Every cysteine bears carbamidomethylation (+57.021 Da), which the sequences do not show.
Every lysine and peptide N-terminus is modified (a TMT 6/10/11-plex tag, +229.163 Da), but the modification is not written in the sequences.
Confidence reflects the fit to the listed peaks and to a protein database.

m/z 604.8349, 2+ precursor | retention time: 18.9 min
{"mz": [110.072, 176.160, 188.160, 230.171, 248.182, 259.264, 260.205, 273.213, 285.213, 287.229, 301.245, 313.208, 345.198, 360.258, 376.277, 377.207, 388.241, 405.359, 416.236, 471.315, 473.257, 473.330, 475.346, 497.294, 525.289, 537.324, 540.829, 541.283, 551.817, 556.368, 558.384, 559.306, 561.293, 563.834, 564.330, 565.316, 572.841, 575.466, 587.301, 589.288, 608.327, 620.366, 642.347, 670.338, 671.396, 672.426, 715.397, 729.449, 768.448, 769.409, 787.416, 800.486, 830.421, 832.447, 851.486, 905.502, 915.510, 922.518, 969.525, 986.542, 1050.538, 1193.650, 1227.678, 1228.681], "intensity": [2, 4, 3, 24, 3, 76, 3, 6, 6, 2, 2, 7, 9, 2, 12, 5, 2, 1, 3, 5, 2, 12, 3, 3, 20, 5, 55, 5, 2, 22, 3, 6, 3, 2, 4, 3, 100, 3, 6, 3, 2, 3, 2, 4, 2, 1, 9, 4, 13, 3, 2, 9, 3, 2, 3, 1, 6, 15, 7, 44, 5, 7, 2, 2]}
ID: DAGNM(ox)VK (prob. 90%)
Elemental formula: C45[13C]8H91N11[15N]2O16S; Protein match: Protein SspF (sspF, P37549); Residues: 38-44; Species: Bacillus subtilis
Annotation: 230.171: intact tag; 345.198: b1; 376.277: y1; 388.241: a2; 416.236: b2; 473.257: b3; 475.346: y2; 558.384: y3-CH4SO; 559.306: a4; 572.841: p-CH4SO²⁺; 587.301: b4; 670.338: b5-CH4SO; 672.426: y4-CH4SO; 729.449: y5-CH4SO; 769.409: b6-CH4SO; 800.486: y6-CH4SO

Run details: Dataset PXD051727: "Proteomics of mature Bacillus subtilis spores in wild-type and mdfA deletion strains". Derived from Bacillus subtilis PY79. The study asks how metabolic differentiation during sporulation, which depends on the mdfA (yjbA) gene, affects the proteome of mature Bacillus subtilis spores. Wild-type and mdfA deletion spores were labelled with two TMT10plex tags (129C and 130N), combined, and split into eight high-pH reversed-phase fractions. Protease used: trypsin. Instrument = Orbitrap Fusion.